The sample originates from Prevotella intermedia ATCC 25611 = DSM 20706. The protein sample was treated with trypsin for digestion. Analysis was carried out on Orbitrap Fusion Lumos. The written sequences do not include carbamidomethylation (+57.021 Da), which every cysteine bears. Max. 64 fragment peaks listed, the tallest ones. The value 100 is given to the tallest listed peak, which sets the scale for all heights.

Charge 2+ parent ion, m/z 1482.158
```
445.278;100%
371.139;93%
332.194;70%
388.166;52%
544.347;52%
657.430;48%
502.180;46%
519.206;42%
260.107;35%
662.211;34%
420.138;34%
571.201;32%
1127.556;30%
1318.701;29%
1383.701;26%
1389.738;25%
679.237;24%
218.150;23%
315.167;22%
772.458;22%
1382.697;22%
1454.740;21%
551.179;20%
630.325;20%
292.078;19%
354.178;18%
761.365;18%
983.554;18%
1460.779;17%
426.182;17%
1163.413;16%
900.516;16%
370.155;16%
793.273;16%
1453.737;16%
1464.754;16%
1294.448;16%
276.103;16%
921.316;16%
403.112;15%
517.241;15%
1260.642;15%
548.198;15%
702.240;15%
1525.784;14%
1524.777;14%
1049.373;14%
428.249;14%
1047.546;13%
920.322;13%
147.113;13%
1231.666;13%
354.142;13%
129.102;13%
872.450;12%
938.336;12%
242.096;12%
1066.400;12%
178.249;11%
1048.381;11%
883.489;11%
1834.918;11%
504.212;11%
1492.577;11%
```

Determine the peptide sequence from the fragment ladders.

Converting the precursor at m/z 1482.158 (2+) to neutral mass gives 2962.301 Da.

We read the y series from the C-terminus, starting from water plus a proton (19.018):
y1 147.113: +128.095 = K
y2 218.150: +71.037 = A
y3 332.194: +114.044 = N
y4 445.278: +113.084 = L/I
y5 544.347: +99.069 = V
y6 657.430: +113.083 = L/I
y7 772.458: +115.028 = D
y8 900.516: +128.058 = Q
y9 1047.546: +147.030 = M(+15.99)
y(n) 1382.697: +335.151 = an open gap
y(n) 1453.737: +71.040 = A
y(n) 1524.777: +71.040 = A
From the last y ion up to MH+: 1438.53 = an open gap

We read the b series from the N-terminus, starting from a proton (1.007):
b2 260.107: +259.100 = maybe C(+57.02) + V, or M + Q; order not shown
b3 388.166: +128.059 = Q
b4 519.206: +131.040 = M
b5 679.237: +160.031 = C(+57.02)
b7 938.336: +259.099 = maybe C(+57.02) + V, or M + Q; order not shown
b8 1066.400: +128.064 = Q

Given the precursor mass, the b ion at 1066.400 and the y ion at 1524.777 break bonds that are 373.14 apart: an open gap

Together the steps give [gap 259.100]QMC[gap 259.099]Q[gap 373.14]AA[gap 335.151]M[Oxidation]QDLVLNAK, with each open stretch written as its mass. Mass does not tell L from I, so L stands for either.

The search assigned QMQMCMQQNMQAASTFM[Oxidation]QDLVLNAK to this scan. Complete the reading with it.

QM accounts for the 259.100 gap (calc. 259.099).
MQ accounts for the 259.099 gap (calc. 259.099).
NMQ accounts for the 373.14 gap (calc. 373.142).
STF accounts for the 335.151 gap (calc. 335.148).
Its calculated mass is 2962.294 Da, and the precursor gives 2962.301.

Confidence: very high, 99%
Explained peaks:
- 129.10: y1-H2O
- 147.11: y1
- 218.15: y2
- 242.10: b2-H2O
- 260.11: b2
- 276.10: int M[Oxidation]Q
- 292.08: int MC
- 315.17: y3-NH3
- 332.19: y3
- 370.16: b3-H2O
- 371.14: b3-NH3
- 388.17: b3
- 420.14: int QMC
- 428.25: y4-NH3
- 445.28: y4
- 502.18: b4-NH3
- 504.21: int M[Oxidation]QDL
- 519.21: b4
- 544.35: y5
- 548.20: int CMQQ
- 551.18: int MQMC
- 657.43: y6
- 662.21: b5-NH3
- 679.24: b5
- 772.46: y7
- 883.49: y8-NH3
- 900.52: y8
- 920.32: b7-H2O
- 921.32: b7-NH3
- 938.34: b7
- 983.55: y9-CH4SO
- 1047.55: y9
- 1048.38: b8-H2O
- 1049.37: b8-NH3
- 1066.40: b8
- 1163.41: b9-NH3
- 1231.67: y11-CH4SO
- 1294.45: b10-NH3
- 1318.70: y12-CH4SO
- 1382.70: y12
- 1383.70: y12 isotope
- 1389.74: y13-CH4SO
- 1453.74: y13
- 1454.74: y13 isotope
- 1460.78: y14-CH4SO
- 1492.58: b12-H2O
- 1524.78: y14
- 1525.78: y14 isotope